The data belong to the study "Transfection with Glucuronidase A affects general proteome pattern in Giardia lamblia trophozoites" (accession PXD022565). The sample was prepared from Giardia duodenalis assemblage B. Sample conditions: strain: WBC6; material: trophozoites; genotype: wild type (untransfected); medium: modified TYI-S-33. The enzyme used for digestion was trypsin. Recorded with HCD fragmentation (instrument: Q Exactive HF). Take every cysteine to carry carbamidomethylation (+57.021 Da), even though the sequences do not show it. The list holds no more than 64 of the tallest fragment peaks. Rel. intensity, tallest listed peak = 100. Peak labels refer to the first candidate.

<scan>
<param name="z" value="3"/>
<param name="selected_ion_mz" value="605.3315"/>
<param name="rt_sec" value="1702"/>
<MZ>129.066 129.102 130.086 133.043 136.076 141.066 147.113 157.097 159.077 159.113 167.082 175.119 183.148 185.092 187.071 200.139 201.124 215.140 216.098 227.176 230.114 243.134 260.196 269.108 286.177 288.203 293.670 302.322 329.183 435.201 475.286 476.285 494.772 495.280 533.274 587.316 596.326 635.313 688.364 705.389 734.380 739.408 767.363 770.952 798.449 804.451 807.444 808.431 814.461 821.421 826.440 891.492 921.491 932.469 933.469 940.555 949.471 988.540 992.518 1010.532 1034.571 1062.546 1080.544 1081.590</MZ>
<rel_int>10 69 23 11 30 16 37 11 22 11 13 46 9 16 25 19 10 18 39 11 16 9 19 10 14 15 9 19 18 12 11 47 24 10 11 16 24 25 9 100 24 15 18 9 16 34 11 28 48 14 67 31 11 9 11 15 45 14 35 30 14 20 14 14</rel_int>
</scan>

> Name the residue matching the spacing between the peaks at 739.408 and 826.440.
Gap 87.032: serine (S), residue mass 87.032.

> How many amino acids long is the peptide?
17 residues in total.

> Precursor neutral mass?
1812.973 Da, which is the difference m/z − 1.00728 multiplied by 3.

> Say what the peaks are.
157.097 → internal SP-CO
159.077 → a2
167.082 → internal SP-H2O
175.119 → y1
185.092 → internal SP
187.071 → b2
201.124 → internal LS
215.140 → internal TL
216.098 → internal QS
230.114 → internal TQ
288.203 → y2
293.670 → y5-H2O²⁺
329.183 → internal VTQ
476.285 → y4
494.772 → y9²⁺
587.316 → y5-NH3
688.364 → y6-NH3
705.389 → y6
739.408 → b7
770.952 → y14²⁺
798.449 → a8
804.451 → y7
808.431 → b8-H2O
814.461 → y15²⁺
826.440 → b8
891.492 → y8
988.540 → y9
992.518 → b10-H2O
1010.532 → b10

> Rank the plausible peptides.
GESVRPLSPSVTQSTLR
Est. probability: 99%
Alternative assignments: none

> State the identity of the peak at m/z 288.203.
What appears at m/z 288.203 is y2, namely the last 2 residues (LR), charge 1+.